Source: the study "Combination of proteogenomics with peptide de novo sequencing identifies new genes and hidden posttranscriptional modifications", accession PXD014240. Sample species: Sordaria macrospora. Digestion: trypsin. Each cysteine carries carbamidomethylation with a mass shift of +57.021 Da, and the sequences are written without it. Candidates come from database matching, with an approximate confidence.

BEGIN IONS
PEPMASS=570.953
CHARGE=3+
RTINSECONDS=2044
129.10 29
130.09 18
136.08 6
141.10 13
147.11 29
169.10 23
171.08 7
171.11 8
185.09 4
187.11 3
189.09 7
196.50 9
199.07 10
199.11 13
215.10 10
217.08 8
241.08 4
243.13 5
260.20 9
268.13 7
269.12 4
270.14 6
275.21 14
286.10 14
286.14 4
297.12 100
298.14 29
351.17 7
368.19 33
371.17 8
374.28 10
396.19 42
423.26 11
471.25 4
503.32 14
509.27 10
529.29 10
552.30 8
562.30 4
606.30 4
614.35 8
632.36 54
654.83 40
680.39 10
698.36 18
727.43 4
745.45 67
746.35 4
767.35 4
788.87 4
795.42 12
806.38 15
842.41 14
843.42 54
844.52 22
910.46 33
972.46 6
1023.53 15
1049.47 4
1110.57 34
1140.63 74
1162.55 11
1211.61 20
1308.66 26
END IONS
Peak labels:
147.11 → y_1+ +K
260.20 → y_2+ +L
423.26 → y_3+ +Y
552.30 → y_4+ +E
680.39 → y_5+ +K
795.42 → y_6+ +D
910.46 → y_7+ +D
1023.53 → y_8+ +I
1110.57 → y_9+ +S
1211.61 → y_10+ +T
606.30 → y_10++
1308.66 → y_11+ +P
654.83 → y_11++
698.36 → y_12++ +S
806.38 → y_14++ +N[Deamidated]T
215.10 → b_2+ +VN[Deamidated]
129.10 → y_1-H2O+
130.09 → y_1-NH3+
298.14 → b_3-H2O+
187.11 → a_2+
268.13 → int(TSP-H2O)
286.14 → int(TSP)
136.08 → Imm-Y
Possible peptides:
- VN[Deamidated]TSPTSIDDKEYLK | 99%
Modified residues: deamidation on N2 | Chemical formula: C74H119N17O29 | Explained intensity: 35% | Bond coverage: 14 of 14 | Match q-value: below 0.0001 | Protein match: Uncharacterized protein (SMACR_00711, A0A8S8ZSX0) | Protein's organism: Sordaria macrospora | Residues whose order the peaks leave open: none